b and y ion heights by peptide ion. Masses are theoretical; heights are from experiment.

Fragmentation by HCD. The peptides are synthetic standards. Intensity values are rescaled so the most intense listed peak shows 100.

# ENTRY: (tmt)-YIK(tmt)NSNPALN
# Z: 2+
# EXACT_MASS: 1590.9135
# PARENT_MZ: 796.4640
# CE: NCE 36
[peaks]
(133.061 4) "y1";
(246.145 4) "y2";
(393.234 12) "b1";
(414.235 7) "y4";
(506.318 6) "b2";
(532.829 14) "b5^2+";
(589.850 100) "b6^2+";
(638.377 31) "b7^2+";
(673.895 75) "b8^2+";
(730.437 19) "b9^2+";
(863.576 3) "b3";
(977.618 7) "b4";
(1064.651 4) "b5";
(1086.610 2) "y8";
(1178.693 25) "b6";
(1199.695 2) "y9";
(1275.746 2) "b7";
(1346.783 3) "b8"
$$$$

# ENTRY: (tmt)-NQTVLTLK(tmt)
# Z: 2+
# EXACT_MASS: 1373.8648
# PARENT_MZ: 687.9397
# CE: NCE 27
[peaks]
(344.213 57) "b1";
(376.276 100) "y1";
(472.272 53) "b2";
(489.360 40) "y2";
(573.319 51) "b3";
(590.407 65) "y3";
(672.388 89) "b4";
(703.492 92) "y4";
(785.472 53) "b5";
(802.560 32) "y5";
(886.520 28) "b6";
(903.608 35) "y6";
(999.604 16) "b7";
(1031.666 20) "y7"
$$$$

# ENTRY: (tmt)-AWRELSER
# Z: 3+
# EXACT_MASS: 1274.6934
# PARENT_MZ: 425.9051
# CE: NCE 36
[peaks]
(175.119 100) "y1";
(301.207 40) "b1";
(304.162 9) "y2";
(322.198 21) "b3^2+";
(386.719 21) "b4^2+";
(391.194 62) "y3";
(395.214 4) "y6^2+";
(443.261 11) "b5^2+";
(486.777 23) "b6^2+";
(487.287 40) "b2";
(488.254 15) "y7^2+";
(504.278 45) "y4";
(551.298 34) "b7^2+";
(633.320 47) "y5"
$$$$

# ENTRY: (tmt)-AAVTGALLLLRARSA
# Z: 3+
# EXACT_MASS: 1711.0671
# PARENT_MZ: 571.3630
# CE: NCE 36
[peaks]
(177.087 7) "y2";
(301.207 17) "b1";
(372.244 18) "b2";
(404.225 15) "y4";
(450.293 8) "y8^2+";
(471.313 22) "b3";
(570.864 27) "y11^2+";
(572.361 24) "b4";
(621.388 13) "y12^2+";
(629.382 42) "b5";
(654.932 8) "b11^2+";
(670.922 16) "y13^2+";
(673.410 6) "y6";
(690.450 6) "b12^2+";
(700.419 100) "b6";
(706.441 35) "y14^2+";
(786.494 5) "y7";
(813.503 72) "b7";
(899.578 5) "y8";
(926.587 23) "b8"
$$$$

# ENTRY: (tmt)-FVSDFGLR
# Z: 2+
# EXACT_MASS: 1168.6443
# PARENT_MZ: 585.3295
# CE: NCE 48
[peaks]
(175.119 90) "y1";
(288.203 5) "y2";
(345.224 9) "y3";
(377.239 59) "b1";
(476.307 21) "b2";
(492.293 100) "y4";
(563.339 11) "b3";
(678.366 76) "b4";
(694.352 4) "y6";
(793.420 5) "y7";
(825.434 6) "b5";
(882.456 9) "b6"
$$$$

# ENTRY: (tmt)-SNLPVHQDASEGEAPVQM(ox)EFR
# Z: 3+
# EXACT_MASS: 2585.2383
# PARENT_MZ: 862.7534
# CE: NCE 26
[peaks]
(175.119 6) "y1";
(322.187 9) "y2";
(431.245 3) "b2";
(439.258 41) "b6^2+";
(451.230 3) "y3";
(461.726 9) "y7^2+";
(497.245 6) "y8^2+";
(503.288 53) "b7^2+";
(544.329 19) "b3";
(560.801 81) "b8^2+";
(596.320 78) "b9^2+";
(598.265 3) "y4";
(639.836 31) "b10^2+";
(704.357 59) "b11^2+";
(726.324 6) "y5";
(732.868 25) "b12^2+";
(740.450 41) "b5";
(797.389 75) "b13^2+";
(832.908 100) "b14^2+";
(855.375 3) "y15^2+";
(877.509 19) "b6";
(922.445 50) "y7";
(923.905 12) "y16^2+";
(930.968 6) "b16^2+";
(993.482 19) "y8";
(994.997 3) "b17^2+";
(1122.525 6) "y9";
(1179.546 19) "y10";
(1308.589 6) "y11";
(1395.621 9) "y12";
(1466.658 6) "y13";
(1581.685 3) "y14"
$$$$

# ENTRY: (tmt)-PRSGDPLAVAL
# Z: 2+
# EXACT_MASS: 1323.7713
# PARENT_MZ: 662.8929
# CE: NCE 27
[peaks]
(132.102 2) "y1";
(203.139 10) "y2";
(302.207 4) "y3";
(371.706 17) "b5^2+";
(373.245 1) "y4";
(476.774 6) "b7^2+";
(512.293 41) "b8^2+";
(561.827 100) "b9^2+";
(583.381 16) "y6";
(597.346 87) "b10^2+";
(742.405 22) "b5";
(952.541 3) "b7";
(1023.578 8) "b8";
(1122.647 4) "b9"
$$$$

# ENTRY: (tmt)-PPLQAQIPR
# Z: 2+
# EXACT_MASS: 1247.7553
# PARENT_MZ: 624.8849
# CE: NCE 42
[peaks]
(175.119 49) "y1";
(272.172 100) "y2";
(327.223 16) "b1";
(385.256 19) "y3";
(413.251 2) "y7^2+";
(461.777 2) "y8^2+";
(513.314 12) "y4";
(537.360 61) "b3";
(584.352 21) "y5";
(665.418 72) "b4";
(712.410 19) "y6";
(736.456 55) "b5";
(825.494 13) "y7";
(864.514 88) "b6";
(922.547 91) "y8";
(977.598 14) "b7"
$$$$

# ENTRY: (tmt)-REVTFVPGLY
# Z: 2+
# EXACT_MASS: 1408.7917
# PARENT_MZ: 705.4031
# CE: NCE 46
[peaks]
(182.081 97) "y1";
(295.165 40) "y2";
(352.187 4) "y3";
(386.271 82) "b1";
(431.753 83) "b5^2+";
(449.239 20) "y4";
(481.287 22) "b6^2+";
(515.314 43) "b2";
(529.813 6) "b7^2+";
(558.324 7) "b8^2+";
(614.382 24) "b3";
(715.430 79) "b4";
(862.498 100) "b5";
(961.567 20) "b6";
(1058.620 3) "b7";
(1115.641 10) "b8"
$$$$

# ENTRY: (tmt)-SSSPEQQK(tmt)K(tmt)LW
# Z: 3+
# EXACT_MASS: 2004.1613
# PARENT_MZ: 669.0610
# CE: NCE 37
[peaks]
(317.202 42) "b1";
(404.234 32) "b2";
(491.266 88) "b3";
(580.881 19) "y5^2+";
(644.911 48) "y6^2+";
(665.872 41) "b8^2+";
(675.439 46) "y3";
(717.362 69) "b5";
(757.958 100) "y8^2+";
(801.474 28) "y9^2+";
(844.990 39) "y10^2+";
(973.479 34) "b7";
(1032.697 25) "y4";
(1160.756 11) "y5"
$$$$

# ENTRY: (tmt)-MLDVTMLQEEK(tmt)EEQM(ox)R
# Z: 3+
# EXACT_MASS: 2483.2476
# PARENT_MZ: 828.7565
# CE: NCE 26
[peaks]
(175.119 36) "y1";
(361.211 50) "b1";
(450.213 7) "y3";
(474.295 21) "b2";
(589.322 100) "b3";
(688.390 36) "b4";
(789.438 50) "b5";
(888.986 14) "b11^2+";
(920.478 43) "b6";
(948.474 7) "y13^2+";
(953.507 21) "b12^2+";
(1018.028 29) "b13^2+";
(1033.562 21) "b7";
(1082.057 14) "b14^2+";
(1155.575 7) "b15^2+";
(1161.621 14) "b8";
(1290.663 7) "b9"
$$$$